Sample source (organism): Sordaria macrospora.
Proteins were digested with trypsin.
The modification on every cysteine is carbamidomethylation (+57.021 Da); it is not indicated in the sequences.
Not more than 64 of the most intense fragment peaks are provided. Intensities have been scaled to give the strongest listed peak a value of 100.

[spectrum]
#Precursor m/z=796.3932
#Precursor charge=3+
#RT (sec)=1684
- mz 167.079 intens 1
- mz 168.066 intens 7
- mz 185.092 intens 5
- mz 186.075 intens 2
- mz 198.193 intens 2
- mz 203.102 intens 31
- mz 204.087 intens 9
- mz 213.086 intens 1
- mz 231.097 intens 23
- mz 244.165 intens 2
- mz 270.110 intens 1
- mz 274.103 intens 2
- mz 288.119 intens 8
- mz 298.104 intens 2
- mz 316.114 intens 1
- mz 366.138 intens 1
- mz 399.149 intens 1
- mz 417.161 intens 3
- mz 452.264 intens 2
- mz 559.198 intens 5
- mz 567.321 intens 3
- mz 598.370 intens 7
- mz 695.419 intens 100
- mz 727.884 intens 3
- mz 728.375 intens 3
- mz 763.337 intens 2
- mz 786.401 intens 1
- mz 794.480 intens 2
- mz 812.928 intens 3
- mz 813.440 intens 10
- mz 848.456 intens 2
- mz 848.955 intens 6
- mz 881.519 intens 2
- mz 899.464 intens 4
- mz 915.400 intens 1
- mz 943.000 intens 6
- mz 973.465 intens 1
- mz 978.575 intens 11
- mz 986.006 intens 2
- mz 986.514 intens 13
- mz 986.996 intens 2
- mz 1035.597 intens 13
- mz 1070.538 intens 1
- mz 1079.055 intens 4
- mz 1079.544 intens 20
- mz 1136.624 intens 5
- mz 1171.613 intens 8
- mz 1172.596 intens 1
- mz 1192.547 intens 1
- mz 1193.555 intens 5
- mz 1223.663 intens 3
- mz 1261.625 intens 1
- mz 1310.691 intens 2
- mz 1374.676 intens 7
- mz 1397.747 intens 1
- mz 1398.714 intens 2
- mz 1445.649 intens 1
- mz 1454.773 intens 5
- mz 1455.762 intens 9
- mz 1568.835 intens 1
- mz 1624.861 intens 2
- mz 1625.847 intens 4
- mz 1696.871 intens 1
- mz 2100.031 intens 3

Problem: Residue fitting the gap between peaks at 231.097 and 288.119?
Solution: The spacing comes out at 57.022. That corresponds to glycine (G), residue mass 57.021.

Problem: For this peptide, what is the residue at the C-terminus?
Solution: Lysine [K].

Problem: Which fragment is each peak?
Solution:
y2 +PK: 244.165
y5 +PTR: 598.370
y6 +P: 695.419
y7 +V: 794.480
y8 +S: 881.519
y9 +P: 978.575
y10 +G: 1035.597
y11 +T: 1136.624
y12 +S: 1223.663
y13 +S: 1310.691
y14 +S: 1397.747
y15 +G: 1454.773
y15 2+: 727.884
y17 +GL: 1624.861
y17 2+: 812.928
y18 2+ +A: 848.456
y21 2+ +SST: 986.006
y22 +E: 2100.031
y23 2+ +G: 1079.055
b2 +TE: 231.097
b3 +G: 288.119
b4 +E: 417.161
y23-NH3 2+: 1070.538
b2-H2O: 213.086
b3-H2O: 270.110
b4-H2O: 399.149
b10-H2O: 915.400
a2: 203.102
internal-PS: 185.092
internal-GES: 274.103
internal-EGE-H2O: 298.104
internal-EGE: 316.114
internal-PPTR: 452.264

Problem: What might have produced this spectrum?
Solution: TEGESSTAGLGSSSTGPSVPPTRPK
Match probability: 0.99
Could also be: none

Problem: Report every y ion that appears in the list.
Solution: y2, y5, y6, y7, y8, y9, y10, y11, y12, y13, y14, y15, y17, y18, y21, y22 and y23.

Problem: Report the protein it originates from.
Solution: F-box domain-containing protein (SMACR_01761, A0A8S9A2V6), residues 514 to 538.

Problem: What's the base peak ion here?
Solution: Assignment for m/z 695.419: y6, i.e. the last 6 residues (PPTRPK), charge 1+.